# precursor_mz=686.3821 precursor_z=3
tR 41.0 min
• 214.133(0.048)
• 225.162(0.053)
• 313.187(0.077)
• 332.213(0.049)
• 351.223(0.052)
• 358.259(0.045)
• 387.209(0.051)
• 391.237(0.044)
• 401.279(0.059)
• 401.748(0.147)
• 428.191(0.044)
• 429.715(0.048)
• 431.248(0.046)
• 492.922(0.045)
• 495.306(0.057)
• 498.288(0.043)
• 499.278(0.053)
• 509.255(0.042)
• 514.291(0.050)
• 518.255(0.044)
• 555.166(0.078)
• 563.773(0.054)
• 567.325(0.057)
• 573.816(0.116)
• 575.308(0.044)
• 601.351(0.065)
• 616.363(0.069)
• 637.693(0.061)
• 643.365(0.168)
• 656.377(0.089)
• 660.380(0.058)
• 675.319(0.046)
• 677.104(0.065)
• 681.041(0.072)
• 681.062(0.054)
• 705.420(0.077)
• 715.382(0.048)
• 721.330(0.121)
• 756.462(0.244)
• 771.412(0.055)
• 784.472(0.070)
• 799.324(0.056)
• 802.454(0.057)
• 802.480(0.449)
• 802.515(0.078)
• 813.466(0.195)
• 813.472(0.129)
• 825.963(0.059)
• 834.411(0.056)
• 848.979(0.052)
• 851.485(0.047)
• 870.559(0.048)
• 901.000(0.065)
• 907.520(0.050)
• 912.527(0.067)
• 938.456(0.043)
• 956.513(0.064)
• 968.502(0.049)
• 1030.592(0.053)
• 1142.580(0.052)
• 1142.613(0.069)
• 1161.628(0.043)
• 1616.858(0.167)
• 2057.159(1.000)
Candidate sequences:
  KQAIMAIGVDDIPSKETLK	firm
Molecular formula: C90H157N23O29S
Calculated mass: 2056.1238 Da
Explained intensity: 53%
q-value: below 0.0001
Fragment assignments:
- QAI internal, 313.187
- AIMA internal, 387.209
- y7^2, 401.748
- b10^2, 514.291
- y5-17, 601.351
- b6, 643.365
- y6, 705.420
- b7, 756.462
- y7-18, 784.472
- y7, 802.480
- b8, 813.466
- y17^2, 901.000
- b9, 912.527
- y18-17^2, 956.513
- y9, 1030.592
- b11, 1142.580
- y15, 1616.858
- p, 2057.159

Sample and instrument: The analysed material came from Arabidopsis thaliana. Conditions of this sample: material: seedlings; time: 10 days; extract: anti-GFP immunoprecipitation. Enzymatic digestion was performed using trypsin. Spectra were acquired by CID fragmentation; the instrument was timsTOF Pro.